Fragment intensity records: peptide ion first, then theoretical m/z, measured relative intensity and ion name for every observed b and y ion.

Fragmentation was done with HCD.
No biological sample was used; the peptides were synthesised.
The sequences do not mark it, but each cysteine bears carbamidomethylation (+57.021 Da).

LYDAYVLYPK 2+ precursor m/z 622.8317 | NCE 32
[147.1128, 7] y1; [244.1656, 70] y2; [277.1547, 25] b2; [392.1816, 30] b3; [407.2289, 44] y3; [463.2187, 10] b4; [520.3130, 20] y4; [619.3813, 19] y5; [626.2820, 7] b5; [725.3505, 18] b6;
[782.4447, 23] y6; [853.4818, 25] y7; [968.5088, 100] y8; [1131.5721, 29] y9

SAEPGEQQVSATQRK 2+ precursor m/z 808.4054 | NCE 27
[159.0764, 5] b2; [288.1190, 4] b3; [303.2139, 1] y2; [532.3202, 2] y4; [571.2358, 2] b6; [603.3573, 3] y5; [616.3231, 1] y11(2+); [664.8495, 100] y12(2+); [690.3893, 10] y6; [699.2944, 2] b7;
[729.3708, 7] y13(2+); [789.4577, 3] y7; [917.5163, 3] y8; [926.4214, 3] b9; [1045.5748, 5] y9; [1231.6389, 2] y11; [1328.6917, 10] y12

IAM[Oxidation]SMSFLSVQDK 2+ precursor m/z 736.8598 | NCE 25
[147.1128, 100] y1; [185.1284, 26] b2; [262.1397, 19] y2; [332.1638, 36] b3; [390.1983, 25] y3; [419.1959, 9] b4; [489.2667, 15] y4; [550.2364, 11] b5; [576.2988, 47] y5; [637.2684, 5] b6;
[644.7993, 43] y11(2+); [680.3178, 12] y12(2+); [689.3828, 29] y6; [784.3368, 7] b7; [836.4512, 28] y7; [923.4833, 83] y8; [984.4529, 6] b9; [1054.5238, 31] y9; [1141.5558, 57] y10; [1288.5912, 19] y11

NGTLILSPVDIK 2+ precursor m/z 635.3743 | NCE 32
[147.1128, 12] y1; [172.0717, 22] b2; [260.1969, 26] y2; [273.1194, 48] b3; [375.2238, 19] y3; [386.2034, 22] b4; [442.7762, 1] y8(2+); [474.2922, 2] y4; [499.2875, 9] b5; [571.3450, 62] y5;
[612.3715, 1] b6; [658.3770, 74] y6; [699.4036, 1] b7; [771.4611, 100] y7; [884.5452, 64] y8; [997.6292, 40] y9; [1098.6769, 4] y10; [1155.6984, 1] y11

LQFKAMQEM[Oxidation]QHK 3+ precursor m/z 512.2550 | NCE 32
[147.1128, 17] y1; [242.1499, 47] b2; [280.1365, 2] y4(2+); [284.1717, 15] y2; [389.2183, 3] b3; [408.6871, 2] y6(2+); [412.2303, 5] y3; [474.2073, 4] y7(2+); [509.7259, 12] y8(2+); [517.3133, 1] b4;
[559.2657, 14] y4; [573.7734, 29] y9(2+); [588.3504, 3] b5; [647.3076, 100] y10(2+); [688.3083, 19] y5; [694.8261, 7] b11(2+); [711.3369, 21] y11(2+); [719.3909, 3] b6; [816.3669, 15] y6; [947.4073, 19] y7;
[1018.4445, 36] y8; [1146.5394, 4] y9

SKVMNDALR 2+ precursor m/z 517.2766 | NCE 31
[175.1190, 10] y1; [216.1343, 37] b2; [315.2027, 21] b3; [359.2401, 12] y3; [446.2432, 4] b4; [473.7606, 11] y8(2+); [474.2671, 10] y4; [560.2861, 16] b5; [588.3100, 24] y5; [719.3505, 82] y6;
[818.4189, 100] y7

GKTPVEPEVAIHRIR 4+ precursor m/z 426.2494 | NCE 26
[175.1190, 3] y1; [186.1237, 3] b2; [192.6157, 1] b4(2+); [222.6557, 1] y3(2+); [242.1499, 1] b5(2+); [287.1714, 2] b3; [288.2030, 1] y2; [291.1852, 1] y4(2+); [306.6712, 3] b6(2+); [347.7272, 1] y5(2+);
[355.1976, 1] b7(2+); [364.2209, 55] y9(3+); [383.2458, 8] y6(2+); [384.2242, 10] b4; [407.2350, 1] y10(3+); [419.7189, 1] b8(2+); [432.7800, 21] y7(2+); [444.3041, 1] y3; [472.2649, 1] b13(3+); [472.6088, 1] y12(3+);
[483.2926, 12] b5; [497.3012, 16] y8(2+); [506.2913, 1] y13(3+); [545.8276, 100] y9(2+); [581.3630, 1] y4; [610.3489, 7] y10(2+); [612.3351, 4] b6; [659.8831, 1] y11(2+); [694.4471, 1] y5; [765.4842, 1] y6;
[838.4305, 1] b8

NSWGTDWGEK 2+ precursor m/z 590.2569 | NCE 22
[147.1128, 6] y1; [202.0822, 46] b2; [276.1554, 2] y2; [333.1768, 8] y3; [388.1616, 29] b3; [445.1830, 3] b4; [489.7194, 29] y8(2+); [519.2562, 10] y4; [533.2354, 13] y9(2+); [546.2307, 1] b5;
[634.2831, 7] y5; [661.2576, 2] b6; [735.3308, 13] y6; [792.3522, 100] y7; [847.3369, 1] b7; [978.4316, 69] y8

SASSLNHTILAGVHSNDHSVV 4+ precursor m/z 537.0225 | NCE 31
[118.0863, 5] y1; [159.0764, 100] b2; [217.1547, 15] y2; [246.1084, 8] b3; [304.1867, 2] y3; [333.1405, 1] b4; [441.2456, 4] y4; [447.7068, 18] y8(2+); [525.7518, 6] y10(2+); [529.2742, 5] y15(3+);
[556.2725, 22] y5; [561.2703, 11] y11(2+); [567.2885, 25] y16(3+); [568.9482, 1] b17(3+); [604.9832, 11] y17(3+); [614.6345, 26] b18(3+); [617.8124, 10] y12(2+); [633.9939, 18] y18(3+); [643.6451, 1] b19(3+); [663.0046, 75] y19(3+);
[670.3155, 3] y6; [674.3544, 8] y13(2+); [686.6836, 7] y20(3+); [724.8782, 12] y14(2+); [757.3475, 15] y7; [793.4077, 7] y15(2+); [798.3741, 2] b8; [850.4291, 7] y16(2+); [852.9186, 4] b17(2+); [894.4064, 13] y8;
[906.9712, 2] y17(2+); [911.4581, 1] b9; [921.4481, 1] b18(2+); [950.4872, 1] y18(2+); [1050.4963, 4] y10; [1095.5793, 1] b11; [1121.5334, 4] y11; [1234.6174, 2] y12